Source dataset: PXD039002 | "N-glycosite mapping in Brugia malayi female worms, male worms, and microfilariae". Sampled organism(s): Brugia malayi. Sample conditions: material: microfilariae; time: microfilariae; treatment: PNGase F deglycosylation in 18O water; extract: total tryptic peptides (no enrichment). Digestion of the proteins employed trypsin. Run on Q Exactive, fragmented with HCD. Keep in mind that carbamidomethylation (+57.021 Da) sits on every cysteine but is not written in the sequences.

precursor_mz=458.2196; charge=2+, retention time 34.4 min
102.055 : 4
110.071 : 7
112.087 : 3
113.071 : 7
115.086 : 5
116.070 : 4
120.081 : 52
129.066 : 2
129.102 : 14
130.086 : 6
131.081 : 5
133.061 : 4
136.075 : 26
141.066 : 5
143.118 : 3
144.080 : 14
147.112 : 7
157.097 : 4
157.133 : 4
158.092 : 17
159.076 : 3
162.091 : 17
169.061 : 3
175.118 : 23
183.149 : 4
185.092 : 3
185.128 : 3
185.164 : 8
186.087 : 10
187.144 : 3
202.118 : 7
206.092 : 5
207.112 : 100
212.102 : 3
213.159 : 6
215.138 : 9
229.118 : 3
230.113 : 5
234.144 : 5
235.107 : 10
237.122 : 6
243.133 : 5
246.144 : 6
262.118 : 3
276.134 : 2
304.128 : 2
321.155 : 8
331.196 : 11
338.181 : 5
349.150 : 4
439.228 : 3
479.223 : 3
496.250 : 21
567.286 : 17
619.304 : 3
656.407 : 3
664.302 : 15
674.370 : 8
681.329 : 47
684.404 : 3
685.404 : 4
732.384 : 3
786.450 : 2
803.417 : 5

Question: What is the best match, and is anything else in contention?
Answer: SFNAGTYR, confident

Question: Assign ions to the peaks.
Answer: immonium R-17 = 112.087, immonium F = 120.081, int(AG) = 129.066, int(GT-28) = 131.081, immonium Y = 136.075, int(GT-18) = 141.066, y1-17 = 158.092, int(GT) = 159.076, y1 = 175.118, int(NA) = 186.087, a2 = 207.112, int(AGT-18) = 212.102, int(AGT) = 230.113, b2 = 235.107, int(FN) = 262.118, a3 = 321.155, y2 = 338.181, b3 = 349.150, y3 = 439.228, y4-17 = 479.223, y4 = 496.250, y5 = 567.286, y6-17 = 664.302, y6 = 681.329